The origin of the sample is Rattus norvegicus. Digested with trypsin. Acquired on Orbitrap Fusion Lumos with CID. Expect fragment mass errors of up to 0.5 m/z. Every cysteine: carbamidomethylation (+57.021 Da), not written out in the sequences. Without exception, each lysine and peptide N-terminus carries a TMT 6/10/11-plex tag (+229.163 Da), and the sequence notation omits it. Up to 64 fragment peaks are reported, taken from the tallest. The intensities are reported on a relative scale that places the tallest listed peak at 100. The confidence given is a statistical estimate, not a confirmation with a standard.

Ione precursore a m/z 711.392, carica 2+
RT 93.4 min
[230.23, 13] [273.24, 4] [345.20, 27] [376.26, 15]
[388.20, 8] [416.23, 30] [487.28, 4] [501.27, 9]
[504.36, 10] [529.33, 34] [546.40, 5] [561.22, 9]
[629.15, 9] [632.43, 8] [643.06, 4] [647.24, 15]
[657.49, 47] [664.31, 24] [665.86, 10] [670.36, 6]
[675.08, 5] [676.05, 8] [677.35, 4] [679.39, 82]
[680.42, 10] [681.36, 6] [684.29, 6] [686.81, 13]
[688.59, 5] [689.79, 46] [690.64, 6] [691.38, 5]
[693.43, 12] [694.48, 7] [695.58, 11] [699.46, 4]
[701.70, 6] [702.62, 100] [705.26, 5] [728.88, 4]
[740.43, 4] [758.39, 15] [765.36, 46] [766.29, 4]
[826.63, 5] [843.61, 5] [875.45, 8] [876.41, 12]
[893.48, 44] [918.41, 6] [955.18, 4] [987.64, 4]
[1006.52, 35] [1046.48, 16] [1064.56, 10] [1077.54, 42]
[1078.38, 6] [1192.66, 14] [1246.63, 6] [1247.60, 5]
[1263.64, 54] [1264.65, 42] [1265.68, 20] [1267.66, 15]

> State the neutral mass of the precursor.
By the relation M = (m/z − 1.00728) × 2, M is 1420.769 Da.

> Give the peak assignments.
y1 +K 376.26; y2 +Q 504.36; y3 +C 664.31; y4 +T 765.36; y5 +Q 893.48; y6 +L 1006.52; y7 +A 1077.54; b1 +D 345.20; b2 +A 416.23; b3 +L 529.33; b4 +Q 657.49; b5 +T 758.39; b6 +C 918.41; b7 +Q 1046.48; y2-NH3 487.28; y3-NH3 647.24; y5-H2O 875.45; y5-NH3 876.41; b5-H2O 740.43; a2 388.20; a3 501.27; parent-H2O++ 702.62; y4 isotope 766.29; y7 isotope 1078.38

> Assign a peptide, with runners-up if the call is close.
DALQTCQK - 0.99

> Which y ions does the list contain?
y1, y2, y3, y4, y5, y6 and y7.

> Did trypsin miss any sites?
The peptide contains none.

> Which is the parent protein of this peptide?
Tetratricopeptide repeat protein 39B (Ttc39b, D3ZC96), residues 133 to 140.

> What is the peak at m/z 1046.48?
The peak at m/z 1046.48 is the ion b7, which here means the first 7 residues (DALQTCQ), charge 1+.